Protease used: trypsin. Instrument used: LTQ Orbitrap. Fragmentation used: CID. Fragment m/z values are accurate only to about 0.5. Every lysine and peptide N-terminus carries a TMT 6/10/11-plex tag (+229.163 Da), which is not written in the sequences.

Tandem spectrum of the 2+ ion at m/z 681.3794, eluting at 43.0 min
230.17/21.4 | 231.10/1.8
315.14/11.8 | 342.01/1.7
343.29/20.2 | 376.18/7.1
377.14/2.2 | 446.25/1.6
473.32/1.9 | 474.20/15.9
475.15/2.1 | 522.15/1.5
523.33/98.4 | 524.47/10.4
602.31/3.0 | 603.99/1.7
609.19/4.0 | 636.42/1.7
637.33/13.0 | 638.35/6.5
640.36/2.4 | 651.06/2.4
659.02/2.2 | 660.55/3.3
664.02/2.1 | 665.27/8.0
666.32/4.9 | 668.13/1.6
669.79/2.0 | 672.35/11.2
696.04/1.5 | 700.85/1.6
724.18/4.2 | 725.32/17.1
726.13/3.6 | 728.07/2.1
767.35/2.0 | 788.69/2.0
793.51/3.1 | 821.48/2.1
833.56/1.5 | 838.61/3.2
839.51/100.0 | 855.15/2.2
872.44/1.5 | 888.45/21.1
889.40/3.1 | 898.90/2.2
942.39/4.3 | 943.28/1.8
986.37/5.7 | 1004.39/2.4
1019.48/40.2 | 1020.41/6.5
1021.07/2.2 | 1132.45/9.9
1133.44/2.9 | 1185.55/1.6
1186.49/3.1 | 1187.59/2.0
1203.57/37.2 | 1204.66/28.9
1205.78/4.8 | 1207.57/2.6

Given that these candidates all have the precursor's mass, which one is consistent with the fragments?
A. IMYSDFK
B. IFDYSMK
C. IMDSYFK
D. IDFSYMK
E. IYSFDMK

A
Matched b and y ions stand at 11 for A, 6 for B, 8 for C, 5 for D and 5 for E.

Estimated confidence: near certain, 99%
Assignments:
315.14 → a1
343.29 → b1
376.18 → y1
377.14 → y1 iso1
474.20 → b2
475.15 → b2 iso1
523.33 → y2
524.47 → y2 iso1
609.19 → a3
637.33 → b3
672.35 → precursor-H2O^2+
724.18 → b4
725.32 → y4
726.13 → y4 iso1
821.48 → b5-H2O
839.51 → b5
888.45 → y5
889.40 → y5 iso1
986.37 → b6
1019.48 → y6
1020.41 → y6 iso1